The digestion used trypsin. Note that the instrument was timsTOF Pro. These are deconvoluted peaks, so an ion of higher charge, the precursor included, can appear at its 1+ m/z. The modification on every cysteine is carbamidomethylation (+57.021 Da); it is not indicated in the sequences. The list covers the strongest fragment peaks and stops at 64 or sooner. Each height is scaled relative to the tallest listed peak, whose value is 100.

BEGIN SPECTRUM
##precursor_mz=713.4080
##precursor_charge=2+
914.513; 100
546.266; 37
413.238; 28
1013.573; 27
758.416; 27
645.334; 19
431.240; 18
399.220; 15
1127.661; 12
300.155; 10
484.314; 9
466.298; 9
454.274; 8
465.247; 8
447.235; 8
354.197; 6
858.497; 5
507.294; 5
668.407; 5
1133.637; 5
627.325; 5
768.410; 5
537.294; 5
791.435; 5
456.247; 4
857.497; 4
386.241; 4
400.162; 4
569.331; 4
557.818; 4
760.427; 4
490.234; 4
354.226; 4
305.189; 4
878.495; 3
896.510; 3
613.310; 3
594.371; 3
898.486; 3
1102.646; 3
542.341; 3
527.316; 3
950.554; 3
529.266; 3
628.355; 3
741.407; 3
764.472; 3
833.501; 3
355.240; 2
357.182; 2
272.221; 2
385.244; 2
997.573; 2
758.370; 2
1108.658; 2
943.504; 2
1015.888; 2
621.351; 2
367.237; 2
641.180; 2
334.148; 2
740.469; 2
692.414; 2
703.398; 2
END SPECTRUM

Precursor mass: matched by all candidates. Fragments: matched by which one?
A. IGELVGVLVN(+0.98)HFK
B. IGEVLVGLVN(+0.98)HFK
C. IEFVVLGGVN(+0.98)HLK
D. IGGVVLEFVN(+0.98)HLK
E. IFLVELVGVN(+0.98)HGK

A; IGELVGVLVN(+0.98)HFK.

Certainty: firm
Peaks accounted for:
914.513 y8
546.266 y4
413.238 b4
1013.573 y9
758.416 y6
645.334 y5
431.240 y3
300.155 b3
465.247 LVN(+0.98)H internal
507.294 y9++
668.407 b7
857.497 y7
400.162 N(+0.98)HF internal
569.331 b6
557.818 b11-H2O++
628.355 y11++
741.407 y6-NH3
385.244 a4